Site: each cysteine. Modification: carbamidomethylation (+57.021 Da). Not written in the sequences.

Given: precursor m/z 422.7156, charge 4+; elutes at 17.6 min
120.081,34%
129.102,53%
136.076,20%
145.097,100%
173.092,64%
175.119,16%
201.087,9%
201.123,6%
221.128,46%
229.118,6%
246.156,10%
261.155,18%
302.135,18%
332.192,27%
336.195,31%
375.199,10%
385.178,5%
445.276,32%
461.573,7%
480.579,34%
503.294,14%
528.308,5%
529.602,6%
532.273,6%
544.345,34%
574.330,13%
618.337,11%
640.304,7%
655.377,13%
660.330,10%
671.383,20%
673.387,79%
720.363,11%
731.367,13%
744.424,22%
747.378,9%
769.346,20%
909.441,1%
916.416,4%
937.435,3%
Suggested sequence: TFGPEREAEPAKEAR
Match probability: 0.99
Next best: none found
Mods: none; Chemical formula: C72H114N22O25; Share of listed intensity explained: 30%; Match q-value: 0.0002; Protein match: Nischarin (NISCH, Q9Y2I1); Location: 6-20; Measured neutral mass: 1686.833 Da; Order not shown by the fragments: P4-E9
Assigned peaks: 175.12 -> y1; 246.16 -> y2; 375.20 -> y3; 503.29 -> y4; 574.33 -> y5; 671.38 -> y6; 336.20 -> y6^2; 461.57 -> y12^3; 720.36 -> y13^2; 480.58 -> y13^3; 529.60 -> y14^3; 221.13 -> a2; 120.08 -> immonium F

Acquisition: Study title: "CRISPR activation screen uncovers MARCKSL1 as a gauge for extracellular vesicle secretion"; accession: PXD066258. Species: Homo sapiens. The study asks how cells balance plasma membrane budding and late endosome fusion in extracellular vesicle release, following up a CRISPRa screen that identified MARCKSL1 as a regulator of CD63 surface display. These runs are gel bands from TurboID proximity biotinylation pull-downs used to find MARCKSL1 interaction partners in human cells. The digestion used trypsin. Note that fragmentation was by HCD.